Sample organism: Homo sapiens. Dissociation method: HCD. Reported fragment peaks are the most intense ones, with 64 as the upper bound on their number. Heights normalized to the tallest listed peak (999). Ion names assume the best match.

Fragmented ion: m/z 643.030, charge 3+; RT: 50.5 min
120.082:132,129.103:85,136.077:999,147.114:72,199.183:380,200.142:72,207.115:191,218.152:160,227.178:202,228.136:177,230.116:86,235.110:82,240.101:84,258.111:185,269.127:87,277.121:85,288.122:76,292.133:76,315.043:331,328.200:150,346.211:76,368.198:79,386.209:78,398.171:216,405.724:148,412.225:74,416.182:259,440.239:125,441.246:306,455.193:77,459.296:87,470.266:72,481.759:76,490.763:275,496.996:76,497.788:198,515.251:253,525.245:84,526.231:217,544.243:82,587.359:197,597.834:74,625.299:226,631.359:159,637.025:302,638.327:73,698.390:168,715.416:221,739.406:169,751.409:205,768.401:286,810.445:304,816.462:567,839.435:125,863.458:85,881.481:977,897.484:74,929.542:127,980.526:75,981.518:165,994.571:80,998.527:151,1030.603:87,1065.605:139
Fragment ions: 147.11 [y1 +K] | 218.15 [y2 +A] | 346.21 [y3 +Q] | 459.30 [y4 +L] | 587.36 [y5 +Q] | 715.42 [y6 +Q] | 816.46 [y7 +T] | 929.54 [y8 +L] | 1030.60 [y9 +T] | 328.20 [b5^2] | 129.10 [y1-H2O] | 200.14 [y2-H2O] | 698.39 [y6-NH3] | 386.21 [a3]
Rank 1: [+43.0058]-Q[+0.9840]IQKIIETLTQQLQAK - likely, 65%; alternatively [+43.0058]-QIQKIIETLTQQLQAK via the M+1 peak - long shot, 15%; alternatively [+43.0058]-QIQ[+0.9840]KIIETLTQQLQAK - long shot, 5%
Protein match: Prefoldin subunit 2 (PFDN2, Q9UHV9)
Species: Homo sapiens
Neutral mass: 1926.068 Da